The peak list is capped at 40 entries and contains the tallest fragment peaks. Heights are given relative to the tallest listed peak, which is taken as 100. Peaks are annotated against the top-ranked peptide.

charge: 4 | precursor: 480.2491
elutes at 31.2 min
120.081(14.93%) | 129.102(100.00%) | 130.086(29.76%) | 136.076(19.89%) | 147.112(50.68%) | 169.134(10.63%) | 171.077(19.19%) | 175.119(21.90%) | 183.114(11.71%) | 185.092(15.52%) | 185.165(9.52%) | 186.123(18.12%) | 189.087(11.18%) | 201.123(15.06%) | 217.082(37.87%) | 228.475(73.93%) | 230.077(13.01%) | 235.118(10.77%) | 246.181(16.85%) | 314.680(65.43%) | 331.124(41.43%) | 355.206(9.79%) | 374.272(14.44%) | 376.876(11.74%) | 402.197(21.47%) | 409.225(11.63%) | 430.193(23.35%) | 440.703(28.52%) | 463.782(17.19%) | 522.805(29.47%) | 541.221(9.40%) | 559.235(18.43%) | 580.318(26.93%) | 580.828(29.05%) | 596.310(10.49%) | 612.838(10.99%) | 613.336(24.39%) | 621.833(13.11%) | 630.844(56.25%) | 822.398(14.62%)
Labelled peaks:
m/z 147.11: y1
m/z 246.18: y2
m/z 374.27: y3
m/z 522.81: y9²⁺
m/z 580.32: y10²⁺
m/z 630.84: y11²⁺
m/z 217.08: b2
m/z 331.12: b3
m/z 430.19: b4
m/z 559.24: b5
m/z 129.10: y1-H2O
m/z 130.09: y1-NH3
m/z 621.83: y11-H2O²⁺
m/z 541.22: b5-H2O
m/z 189.09: a2
m/z 402.20: a4
Candidate: TDNVEVTDGENKEIKVK
ID confidence: 0.99
Could also be: nothing close
Modifications: none
Chemical formula: C80H136N22O32
Theoretical neutral mass: 1916.9691 Da
Explained intensity: 51%
Backbone bonds with an ion: 10 of 16
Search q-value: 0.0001
From protein: PHD finger protein 3 (PHF3, Q92576)
Precursor neutral mass: 1916.967 Da
Order not shown by the fragments: T1-D2, G9-I14

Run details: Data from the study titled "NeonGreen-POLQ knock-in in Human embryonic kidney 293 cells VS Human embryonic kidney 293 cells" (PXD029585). The biological source of the sample is Homo sapiens. Experimental condition: strain: HEK-293T; material: nuclear extract; extract: mNeonGreen-Trap immunoprecipitation. The sample was digested using trypsin. Setup: Orbitrap Exploris 480, HCD.